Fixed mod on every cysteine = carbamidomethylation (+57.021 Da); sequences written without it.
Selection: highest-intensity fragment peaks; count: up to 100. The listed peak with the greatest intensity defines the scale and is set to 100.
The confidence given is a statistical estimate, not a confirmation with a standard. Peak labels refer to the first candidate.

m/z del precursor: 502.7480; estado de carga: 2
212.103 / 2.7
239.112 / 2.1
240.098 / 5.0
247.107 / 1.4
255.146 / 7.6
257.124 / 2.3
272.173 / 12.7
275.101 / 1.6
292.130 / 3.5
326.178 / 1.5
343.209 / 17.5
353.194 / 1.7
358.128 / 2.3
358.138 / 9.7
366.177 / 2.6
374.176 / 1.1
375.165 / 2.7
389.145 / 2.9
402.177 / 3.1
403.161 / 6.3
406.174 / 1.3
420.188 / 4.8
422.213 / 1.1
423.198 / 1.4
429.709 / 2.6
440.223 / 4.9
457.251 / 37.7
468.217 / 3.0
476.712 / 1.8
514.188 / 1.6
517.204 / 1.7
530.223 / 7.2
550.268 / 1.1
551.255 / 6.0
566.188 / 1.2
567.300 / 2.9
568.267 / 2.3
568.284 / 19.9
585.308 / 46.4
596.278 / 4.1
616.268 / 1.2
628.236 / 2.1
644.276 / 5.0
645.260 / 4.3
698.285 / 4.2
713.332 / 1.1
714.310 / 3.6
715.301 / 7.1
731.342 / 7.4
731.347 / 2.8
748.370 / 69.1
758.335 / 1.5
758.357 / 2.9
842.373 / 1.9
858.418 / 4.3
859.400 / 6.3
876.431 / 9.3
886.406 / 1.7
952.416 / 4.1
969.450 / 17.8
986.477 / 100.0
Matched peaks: 239.112 (b2-H2O), 240.098 (b2-NH3), 255.146 (y2-NH3), 257.124 (b2), 272.173 (y2), 292.130 (internal-QY), 326.178 (y3-NH3), 343.209 (y3), 366.177 (y6-NH3^2), 402.177 (b3-H2O), 403.161 (b3-NH3), 406.174 (internal-YQN), 420.188 (b3), 440.223 (y4-NH3), 457.251 (y4), 568.284 (y5-NH3), 585.308 (y5), 644.276 (b5-H2O), 645.260 (b5-NH3), 731.347 (y6-NH3), 748.370 (y6), 859.400 (y7-NH3), 876.431 (y7)
Best hit: QQYQNAPR (0.99)
Modified residues: none | Elemental formula: C42H65N15O14 | Calculated monoisotopic mass: 1003.4835 Da | Mass error: -2.1 ppm | Intensity explained: 55% | Bonds covered: 6 of 7 | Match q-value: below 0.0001 | Precursor neutral mass: 1003.481 Da | Order taken from the database: P7-R8

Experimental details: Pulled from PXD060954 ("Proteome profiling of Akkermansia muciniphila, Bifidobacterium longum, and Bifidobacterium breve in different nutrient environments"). The specimen is from Akkermansia muciniphila ATCC BAA-835. Conditions of this sample: strain: ATCC BAA-835; treatment: monoculture; medium: BHI base medium; material: cell pellet; time: 24 h. The proteins were cleaved with trypsin. Source instrument: timsTOF Pro.